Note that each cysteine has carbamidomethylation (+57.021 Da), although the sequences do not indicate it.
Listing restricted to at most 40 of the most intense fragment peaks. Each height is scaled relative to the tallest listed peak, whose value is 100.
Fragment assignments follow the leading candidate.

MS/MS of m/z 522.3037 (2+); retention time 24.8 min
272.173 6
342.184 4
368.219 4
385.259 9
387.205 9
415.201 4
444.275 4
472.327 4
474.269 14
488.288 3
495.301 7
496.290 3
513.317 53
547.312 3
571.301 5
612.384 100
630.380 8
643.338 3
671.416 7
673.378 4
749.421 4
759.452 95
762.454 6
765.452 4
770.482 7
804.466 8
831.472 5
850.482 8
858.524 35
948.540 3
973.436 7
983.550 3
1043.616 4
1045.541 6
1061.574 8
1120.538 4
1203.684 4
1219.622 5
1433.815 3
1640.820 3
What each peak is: y2 +PR = 272.173, y3 +L = 385.259, y4 +Q = 513.317, y5 +V = 612.384, y6 +F = 759.452, y7 +V = 858.524, y4-NH3 = 496.290, b4-NH3 = 415.201, internal-FVQL = 488.288
Possible peptides:
* ANVFVQLPR | firm
Calculated mass: 1042.5924 Da; Precursor mass error: +0.5 ppm; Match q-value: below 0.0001; Protein match: Insulin-like growth factor-binding protein complex acid labile subunit (IGFALS, P35858); Protein positions: 235-243; Order not shown by the fragments: A1-N2, P8-R9

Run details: Source species: Homo sapiens. Leaflet tissue homogenised in T-PER with protease inhibitors, acetone precipitation, urea, DTT/iodoacetamide, trypsin digestion, C18 ZipTip desalting; nanoUHPLC C18 (Bruker Fifteen column), timsTOF Pro DDA-PASEF, positive mode. The protease used was trypsin.